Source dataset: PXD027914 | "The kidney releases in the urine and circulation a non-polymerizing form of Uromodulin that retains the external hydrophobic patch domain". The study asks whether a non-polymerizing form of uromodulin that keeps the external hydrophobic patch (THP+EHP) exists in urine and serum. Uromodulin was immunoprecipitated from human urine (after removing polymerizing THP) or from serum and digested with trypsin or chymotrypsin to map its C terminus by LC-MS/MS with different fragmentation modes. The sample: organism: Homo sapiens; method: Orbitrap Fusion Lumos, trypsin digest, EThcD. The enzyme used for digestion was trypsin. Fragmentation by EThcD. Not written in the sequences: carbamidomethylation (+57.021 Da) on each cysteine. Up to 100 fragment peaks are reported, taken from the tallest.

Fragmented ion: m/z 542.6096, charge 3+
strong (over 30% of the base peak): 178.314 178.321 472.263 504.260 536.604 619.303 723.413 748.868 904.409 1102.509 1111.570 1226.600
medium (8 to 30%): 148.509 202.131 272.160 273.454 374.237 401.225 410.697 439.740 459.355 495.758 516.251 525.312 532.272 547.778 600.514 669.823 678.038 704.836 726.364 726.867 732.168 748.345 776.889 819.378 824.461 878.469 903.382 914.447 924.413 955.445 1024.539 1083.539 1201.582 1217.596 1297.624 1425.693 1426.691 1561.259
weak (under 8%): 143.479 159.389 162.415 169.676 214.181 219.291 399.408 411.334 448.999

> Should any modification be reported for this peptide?
No, none to report.

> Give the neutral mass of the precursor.
Take the m/z, subtract 1.00728, multiply what remains by 3, and you get 1624.807 Da.

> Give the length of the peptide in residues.
Residue count: 16.

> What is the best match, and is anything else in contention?
GTLHVTPTAESDAQAK
How sure: 0.99
Not ruled out: none

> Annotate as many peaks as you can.
202.131	z2
272.160	b3
401.225	z4
439.740	b9(2+)
504.260	b10(2+)
516.251	z5
525.312	c5
532.272	y5
536.604	precursor-H2O(3+)
547.778	b11(2+)
619.303	y6
669.823	z13(2+)
704.836	b14(2+)
723.413	c7
726.364	z14(2+)
726.867	z14(2+) isotope
748.345	y7
748.868	c15(2+)
776.889	z15(2+)
819.378	y8
824.461	c8
878.469	b9
904.409	z9
1024.539	c10
1102.509	z11
1111.570	c11
1201.582	z12
1217.596	y12
1226.600	c12
1297.624	c13
1425.693	c14
1426.691	c14 isotope

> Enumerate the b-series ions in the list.
b3, b9, b10, b11 and b14.

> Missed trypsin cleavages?
No site was missed.

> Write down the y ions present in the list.
y5, y6, y7, y8 and y12.